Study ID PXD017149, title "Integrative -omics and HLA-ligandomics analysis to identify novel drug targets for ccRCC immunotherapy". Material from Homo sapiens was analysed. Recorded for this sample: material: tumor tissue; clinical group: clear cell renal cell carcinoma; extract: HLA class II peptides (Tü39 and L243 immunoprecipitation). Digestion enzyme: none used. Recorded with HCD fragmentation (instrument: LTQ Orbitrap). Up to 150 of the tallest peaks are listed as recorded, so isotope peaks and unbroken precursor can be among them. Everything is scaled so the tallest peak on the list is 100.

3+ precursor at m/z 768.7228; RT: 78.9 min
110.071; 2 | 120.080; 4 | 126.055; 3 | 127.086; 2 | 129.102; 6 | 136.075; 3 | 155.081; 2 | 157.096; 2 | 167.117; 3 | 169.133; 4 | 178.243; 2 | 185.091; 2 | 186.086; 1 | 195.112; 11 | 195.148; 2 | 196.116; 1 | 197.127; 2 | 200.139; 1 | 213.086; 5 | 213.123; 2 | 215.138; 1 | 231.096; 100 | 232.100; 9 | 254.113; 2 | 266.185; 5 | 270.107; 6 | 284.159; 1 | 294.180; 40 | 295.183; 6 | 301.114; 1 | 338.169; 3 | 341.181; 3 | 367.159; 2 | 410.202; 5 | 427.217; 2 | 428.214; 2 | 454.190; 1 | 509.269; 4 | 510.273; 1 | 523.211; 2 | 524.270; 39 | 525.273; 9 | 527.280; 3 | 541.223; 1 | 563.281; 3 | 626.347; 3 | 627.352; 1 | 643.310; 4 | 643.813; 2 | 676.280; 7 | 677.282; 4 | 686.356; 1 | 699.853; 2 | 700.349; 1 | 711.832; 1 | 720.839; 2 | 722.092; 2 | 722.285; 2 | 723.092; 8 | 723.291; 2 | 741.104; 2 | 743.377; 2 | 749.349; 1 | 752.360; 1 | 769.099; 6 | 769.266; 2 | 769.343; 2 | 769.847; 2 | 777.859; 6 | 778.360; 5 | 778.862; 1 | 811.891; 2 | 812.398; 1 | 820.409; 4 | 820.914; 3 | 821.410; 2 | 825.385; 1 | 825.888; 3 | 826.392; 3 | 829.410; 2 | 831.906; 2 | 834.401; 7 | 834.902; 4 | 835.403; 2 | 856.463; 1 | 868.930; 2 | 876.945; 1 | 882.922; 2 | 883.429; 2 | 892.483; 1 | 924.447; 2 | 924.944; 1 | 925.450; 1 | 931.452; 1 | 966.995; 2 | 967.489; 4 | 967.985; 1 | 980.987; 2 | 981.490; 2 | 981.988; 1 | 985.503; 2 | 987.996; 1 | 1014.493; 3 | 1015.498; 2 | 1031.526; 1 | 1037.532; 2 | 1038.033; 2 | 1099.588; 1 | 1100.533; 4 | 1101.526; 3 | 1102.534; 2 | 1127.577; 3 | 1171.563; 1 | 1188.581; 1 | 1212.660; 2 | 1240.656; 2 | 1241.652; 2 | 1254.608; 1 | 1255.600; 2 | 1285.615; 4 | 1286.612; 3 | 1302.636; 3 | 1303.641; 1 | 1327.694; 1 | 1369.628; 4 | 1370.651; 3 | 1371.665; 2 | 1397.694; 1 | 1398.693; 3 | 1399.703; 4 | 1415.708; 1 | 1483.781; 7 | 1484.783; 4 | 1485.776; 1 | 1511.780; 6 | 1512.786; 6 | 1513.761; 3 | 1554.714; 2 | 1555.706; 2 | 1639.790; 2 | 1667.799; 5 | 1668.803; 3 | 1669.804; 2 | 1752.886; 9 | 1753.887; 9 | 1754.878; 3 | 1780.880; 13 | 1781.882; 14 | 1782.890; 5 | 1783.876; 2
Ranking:
  GPDPSSPAFRIEDANLIPPVPD	high
Molecular formula: C103H158N26O34
Calculated monoisotopic mass: 2303.1434 Da
Precursor mass error: +1.4 ppm
Share of listed intensity explained: 61%
Bond coverage: 15 of 21
Protein match: Thrombospondin-1 (THBS1, P07996)
Organism: Homo sapiens
Observed mass: 2303.147 Da
Matched peaks: 120.080 = imm F | 127.086 = a2 | 155.081 = b2 | 157.096 = int. PS-CO | 167.117 = int. PP-CO | 169.133 = int. PV-CO | 185.091 = int. PS | 186.086 = int. AN | 195.112 = int. PP | 196.116 = int. PP isotope | 197.127 = int. PV | 213.086 = y2-H2O | 231.096 = y2 | 232.100 = y2 isotope | 270.107 = b3 | 294.180 = int. PPV | 295.183 = int. PPV isotope | 301.114 = int. DAN | 367.159 = b4 | 427.217 = y4 | 454.190 = b5 | 523.211 = b6-H2O | 524.270 = y5 | 525.273 = y5 isotope | 541.223 = b6 | 563.281 = b11++ | 711.832 = b14-H2O++ | 720.839 = b14++ | 777.859 = b15++ | 778.360 = b15++ isotope | 778.862 = b15++ 2nd isotope | 825.888 = b16-NH3++ | 826.392 = b16-NH3++ isotope | 834.401 = b16++ | 834.902 = b16++ isotope | 835.403 = b16++ 2nd isotope | 987.996 = b19++ | 1037.532 = b20++ | 1038.033 = b20++ isotope | 1254.608 = b12 | 1255.600 = b12 isotope | 1369.628 = b13 | 1554.714 = b15 | 1555.706 = b15 isotope | 1639.790 = a16 | 1667.799 = b16 | 1668.803 = b16 isotope | 1669.804 = b16 2nd isotope | 1752.886 = a17 | 1753.887 = a17 isotope | 1754.878 = a17 2nd isotope | 1780.880 = b17 | 1781.882 = b17 isotope | 1782.890 = b17 2nd isotope